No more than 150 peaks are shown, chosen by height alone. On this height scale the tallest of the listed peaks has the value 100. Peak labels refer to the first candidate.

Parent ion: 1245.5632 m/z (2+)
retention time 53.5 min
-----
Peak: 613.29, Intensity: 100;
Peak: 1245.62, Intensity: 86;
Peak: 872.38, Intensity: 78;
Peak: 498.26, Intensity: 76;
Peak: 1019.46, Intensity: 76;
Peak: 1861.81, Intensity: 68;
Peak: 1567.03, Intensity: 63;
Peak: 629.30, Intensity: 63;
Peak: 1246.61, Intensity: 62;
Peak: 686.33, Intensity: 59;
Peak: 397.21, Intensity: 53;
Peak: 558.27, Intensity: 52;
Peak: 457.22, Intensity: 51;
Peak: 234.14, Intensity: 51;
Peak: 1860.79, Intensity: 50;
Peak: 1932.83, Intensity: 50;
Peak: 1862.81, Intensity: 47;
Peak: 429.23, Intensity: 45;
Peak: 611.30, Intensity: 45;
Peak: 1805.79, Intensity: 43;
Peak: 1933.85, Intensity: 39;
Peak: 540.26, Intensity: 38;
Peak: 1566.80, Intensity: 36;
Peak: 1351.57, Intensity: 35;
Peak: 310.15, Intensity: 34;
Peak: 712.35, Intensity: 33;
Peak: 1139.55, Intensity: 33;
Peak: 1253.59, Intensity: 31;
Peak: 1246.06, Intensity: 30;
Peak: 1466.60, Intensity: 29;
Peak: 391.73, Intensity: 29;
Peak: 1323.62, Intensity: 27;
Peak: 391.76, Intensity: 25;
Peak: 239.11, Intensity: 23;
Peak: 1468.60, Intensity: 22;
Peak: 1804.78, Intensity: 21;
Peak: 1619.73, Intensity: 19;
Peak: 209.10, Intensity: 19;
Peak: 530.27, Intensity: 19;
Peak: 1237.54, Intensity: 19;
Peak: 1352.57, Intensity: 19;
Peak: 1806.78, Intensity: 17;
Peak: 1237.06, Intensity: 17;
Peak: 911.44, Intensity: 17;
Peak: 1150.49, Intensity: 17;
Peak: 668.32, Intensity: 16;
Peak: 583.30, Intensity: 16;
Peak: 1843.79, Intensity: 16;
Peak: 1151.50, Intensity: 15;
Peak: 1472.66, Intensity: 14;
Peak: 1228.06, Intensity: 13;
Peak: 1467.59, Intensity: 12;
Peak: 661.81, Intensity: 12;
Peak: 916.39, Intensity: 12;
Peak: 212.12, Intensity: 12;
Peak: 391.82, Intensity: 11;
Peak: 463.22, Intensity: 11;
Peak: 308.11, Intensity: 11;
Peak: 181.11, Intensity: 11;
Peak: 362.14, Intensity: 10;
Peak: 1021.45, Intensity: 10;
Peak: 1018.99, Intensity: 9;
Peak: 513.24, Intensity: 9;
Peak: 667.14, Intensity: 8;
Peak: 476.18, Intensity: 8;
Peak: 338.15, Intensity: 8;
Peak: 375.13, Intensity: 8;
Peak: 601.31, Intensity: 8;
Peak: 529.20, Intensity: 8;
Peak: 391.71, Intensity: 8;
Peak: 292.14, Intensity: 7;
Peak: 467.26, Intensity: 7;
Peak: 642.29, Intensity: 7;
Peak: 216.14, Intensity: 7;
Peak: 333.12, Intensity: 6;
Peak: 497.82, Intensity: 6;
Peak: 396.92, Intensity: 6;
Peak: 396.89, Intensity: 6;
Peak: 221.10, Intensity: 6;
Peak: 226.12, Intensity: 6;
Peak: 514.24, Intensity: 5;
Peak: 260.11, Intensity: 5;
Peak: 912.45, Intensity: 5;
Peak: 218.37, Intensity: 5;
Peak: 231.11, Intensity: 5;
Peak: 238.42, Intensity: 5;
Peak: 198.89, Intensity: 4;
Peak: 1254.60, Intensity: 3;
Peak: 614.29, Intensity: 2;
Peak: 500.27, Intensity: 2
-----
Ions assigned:
234.14  y2+
397.21  y3+
498.26  y4+
613.29  y5+
712.35  y6+
872.38  y7+
1019.46  y8+
1150.49  y9+
1237.54  y10+
1351.57  y11+
1466.60  y12+
1804.78  y15+
1861.81  y16+
1932.83  y17+
457.22  b4+
558.27  b5+
629.30  b6+
686.33  b7+
911.44  b9+
1139.55  b11+
1253.59  b12+
216.14  y2-H2O+
1843.79  y16-H2O+
231.11  b2-H2O+
540.26  b5-H2O+
611.30  b6-H2O+
668.32  b7-H2O+
661.81  b13-H2O++
1860.79  b17-NH3+
429.23  a4+
530.27  a5+
601.31  a6+
1237.06  p-NH3++
209.10  int AH
221.10  int HT-H2O
226.12  int PQ
239.11  int HT
260.11  int C[Carbamidomethyl]V
292.14  int TAH-H2O
308.11  int FC[Carbamidomethyl]
310.15  int TAH
333.12  int NSM
375.13  int C[Carbamidomethyl]VD
476.18  int C[Carbamidomethyl]VDT
614.29  y5+ isotope
912.45  b9+ isotope
1254.60  b12+ isotope
1352.57  y11+ isotope
1805.79  y15+ isotope
1806.78  y15+ 2nd isotope
1862.81  y16+ isotope
Leading candidate: FTAHTAGPQLDNSMFC[Carbamidomethyl]VDTYSK
Estimated probability: 0.99
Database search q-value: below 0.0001
Measured neutral mass: 2489.112 Da
Order taken from the database: F1-H4, P8-Q9, S21-K22

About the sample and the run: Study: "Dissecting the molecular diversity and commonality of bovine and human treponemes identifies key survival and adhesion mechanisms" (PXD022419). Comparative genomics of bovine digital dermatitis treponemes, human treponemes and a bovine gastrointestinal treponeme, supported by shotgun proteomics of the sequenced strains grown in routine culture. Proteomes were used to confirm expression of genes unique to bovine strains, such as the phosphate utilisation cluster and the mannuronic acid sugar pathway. Sample details: organism: Treponema phagedenis; material: cell pellet. Peptides were produced with trypsin as the protease. Recorded on Q Exactive.